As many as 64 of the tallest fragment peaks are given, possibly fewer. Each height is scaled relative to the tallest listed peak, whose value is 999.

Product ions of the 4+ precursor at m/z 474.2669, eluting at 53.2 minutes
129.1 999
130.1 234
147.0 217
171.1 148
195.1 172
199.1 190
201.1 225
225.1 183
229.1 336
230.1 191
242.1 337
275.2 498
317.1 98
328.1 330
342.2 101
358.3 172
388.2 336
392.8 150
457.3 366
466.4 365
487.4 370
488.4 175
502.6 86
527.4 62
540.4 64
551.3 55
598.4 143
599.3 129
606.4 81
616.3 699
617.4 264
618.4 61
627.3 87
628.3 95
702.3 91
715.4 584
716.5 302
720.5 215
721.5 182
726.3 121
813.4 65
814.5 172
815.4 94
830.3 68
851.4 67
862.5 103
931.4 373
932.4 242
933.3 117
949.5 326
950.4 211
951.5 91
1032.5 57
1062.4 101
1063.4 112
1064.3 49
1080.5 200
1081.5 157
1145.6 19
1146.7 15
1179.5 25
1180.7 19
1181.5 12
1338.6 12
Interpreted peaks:
y1-H2O 129.1
y1 147.0
y2 275.2
b3 317.1
y6 2+ 358.3
y3 388.2
b9-H2O 2+ 466.4
y4 487.4
b5 551.3
y16 3+ or y5-H2O 598.4
y5 616.3
y5 iso1 617.4
y6 715.4
y6 iso1 716.5
y7 814.5
y7 iso1 815.4
b8 862.5
b9-H2O 931.4
b9-H2O iso1 932.4
b9 949.5
b9 iso1 950.4
y9 1032.5
b10-H2O 1062.4
b10-NH3 1063.4
b10-NH3 iso1 1064.3
b10 1080.5
b10 iso1 1081.5
y10 1145.6
y10 iso1 1146.7
b11 1179.5
b11 iso1 1180.7
Proposed peptide: TQSHPPTLSMVVEVLKK, secure, 99%
Formula: C84H144N22O25S
Theoretical neutral mass: 1893.0394 Da
Mass error: -0.5 ppm
Explained intensity: 60%
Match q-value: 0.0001
Observed mass: 1893.038 Da

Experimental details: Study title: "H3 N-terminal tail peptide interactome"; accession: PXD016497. Sampled organism(s): Xenopus laevis. Protein cleavage by trypsin. Precursors were fragmented using HCD; instrument: Orbitrap Fusion. MS2 resolution: low (0.5 m/z tolerance).